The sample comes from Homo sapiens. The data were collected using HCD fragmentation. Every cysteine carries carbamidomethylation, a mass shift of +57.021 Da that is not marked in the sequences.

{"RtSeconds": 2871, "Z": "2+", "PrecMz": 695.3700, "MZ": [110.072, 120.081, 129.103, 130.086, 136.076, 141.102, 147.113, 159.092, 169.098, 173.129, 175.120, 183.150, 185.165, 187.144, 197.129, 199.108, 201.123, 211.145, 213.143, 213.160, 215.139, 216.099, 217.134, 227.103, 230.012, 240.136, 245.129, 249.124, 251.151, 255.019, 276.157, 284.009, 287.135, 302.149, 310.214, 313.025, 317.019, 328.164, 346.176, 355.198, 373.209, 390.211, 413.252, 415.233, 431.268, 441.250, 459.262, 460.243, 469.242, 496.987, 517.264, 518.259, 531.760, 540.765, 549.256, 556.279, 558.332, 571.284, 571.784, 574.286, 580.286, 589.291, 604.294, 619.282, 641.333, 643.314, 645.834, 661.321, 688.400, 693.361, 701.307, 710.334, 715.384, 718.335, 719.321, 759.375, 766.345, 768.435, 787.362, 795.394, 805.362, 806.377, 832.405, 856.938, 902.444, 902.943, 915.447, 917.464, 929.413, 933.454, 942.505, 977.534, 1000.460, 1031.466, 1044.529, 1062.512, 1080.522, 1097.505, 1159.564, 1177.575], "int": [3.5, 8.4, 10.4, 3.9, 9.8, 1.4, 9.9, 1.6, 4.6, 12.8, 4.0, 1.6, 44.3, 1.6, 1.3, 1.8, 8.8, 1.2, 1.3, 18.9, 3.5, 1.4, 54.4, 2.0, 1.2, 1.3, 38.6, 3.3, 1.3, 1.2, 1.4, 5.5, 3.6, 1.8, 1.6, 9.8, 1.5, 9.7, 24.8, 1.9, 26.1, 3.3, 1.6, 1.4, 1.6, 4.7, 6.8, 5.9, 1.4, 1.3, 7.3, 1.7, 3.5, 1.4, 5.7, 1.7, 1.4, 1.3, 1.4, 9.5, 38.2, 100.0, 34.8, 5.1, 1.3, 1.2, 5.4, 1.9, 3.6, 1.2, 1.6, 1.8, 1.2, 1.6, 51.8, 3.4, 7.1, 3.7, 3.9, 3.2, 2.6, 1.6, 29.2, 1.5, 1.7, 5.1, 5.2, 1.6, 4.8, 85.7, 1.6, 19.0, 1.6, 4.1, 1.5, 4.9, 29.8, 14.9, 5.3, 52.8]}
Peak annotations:
147.11,y1 +K
276.16,y2 +E
373.21,y3 +P
460.24,y4 +S
517.26,y5 +G
604.29,y6 +S
719.32,y7 +N[+0.9840]
832.41,y8 +L
933.45,y9 +T
1080.52,y10 +F
540.77,y10 2+
1177.58,y11 +P
589.29,y11 2+
645.83,y12 2+ +L
213.16,b2 +VL
310.21,b3 +P
558.33,b5 +FT
129.10,y1-H2O
130.09,y1-NH3
355.20,y3-H2O
701.31,y7-H2O
915.45,y9-H2O
1062.51,y10-H2O
531.76,y10-H2O 2+
1159.56,y11-H2O
580.29,y11-H2O 2+
768.44,b7-H2O
185.17,a2
183.15,int LP-CO
187.14,int TL-CO
197.13,int TL-H2O
199.11,int PE-CO
211.15,int LP
215.14,int TL
217.13,int PF-CO
227.10,int PE
245.13,int PF
249.12,int FT
328.16,int PFT-H2O
346.18,int PFT
459.26,int LPFT
574.29,int PFTLN[+0.9840]
661.32,int PFTLN[+0.9840]S
120.08,Imm-F
Rank 1: VLPFTLN[+0.9840]SGSPEK 99%
Molecular formula: C63H100N14O21
Calculated monoisotopic mass: 1388.7187 Da
Cleavages seen: 12 of 12
Protein match: Condensin-2 complex subunit D3 (NCAPD3, P42695)
Protein positions: 1375-1387